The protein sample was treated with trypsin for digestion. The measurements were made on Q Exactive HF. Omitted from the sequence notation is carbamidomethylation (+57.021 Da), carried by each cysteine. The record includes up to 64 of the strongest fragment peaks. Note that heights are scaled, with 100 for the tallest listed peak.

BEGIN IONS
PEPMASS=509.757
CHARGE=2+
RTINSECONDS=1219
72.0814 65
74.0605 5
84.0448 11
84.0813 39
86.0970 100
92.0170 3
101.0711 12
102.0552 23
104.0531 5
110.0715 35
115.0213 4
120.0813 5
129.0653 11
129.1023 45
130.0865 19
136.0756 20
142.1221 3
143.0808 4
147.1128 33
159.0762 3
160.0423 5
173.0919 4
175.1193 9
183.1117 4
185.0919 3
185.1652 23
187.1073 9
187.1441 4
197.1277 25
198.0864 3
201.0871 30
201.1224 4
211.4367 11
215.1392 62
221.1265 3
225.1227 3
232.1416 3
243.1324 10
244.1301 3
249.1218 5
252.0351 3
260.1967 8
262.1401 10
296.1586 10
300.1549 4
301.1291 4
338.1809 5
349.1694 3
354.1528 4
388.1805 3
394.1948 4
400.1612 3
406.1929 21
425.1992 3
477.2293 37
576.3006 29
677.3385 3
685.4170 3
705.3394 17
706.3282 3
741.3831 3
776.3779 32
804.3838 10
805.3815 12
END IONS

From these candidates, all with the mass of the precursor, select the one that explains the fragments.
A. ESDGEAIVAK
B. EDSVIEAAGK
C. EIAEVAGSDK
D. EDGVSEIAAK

Candidate C.

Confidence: 99%
Annotated peaks:
ion	m/z
imm(L/I)	86.0970
imm(V)	72.0814
a2	215.1392
y1-H2O	129.1023
imm(K-NH3)	84.0813
y5	477.2293
y1	147.1128
y8	776.3779
internal AE	201.0871
y6	576.3006
a1	102.0552
y4	406.1929
y1-NH3	130.0865
y7	705.3394
internal AG-CO	101.0711
internal AG	129.0653
imm(E-H2O)	84.0448
b3-H2O	296.1586
b2	243.1324
y2	262.1401
internal AE-CO	173.0919
internal AEV	300.1549
y2-H2O	244.1301
b4-H2O	425.1992
b2-H2O	225.1227
y3	349.1694
y4-H2O	388.1805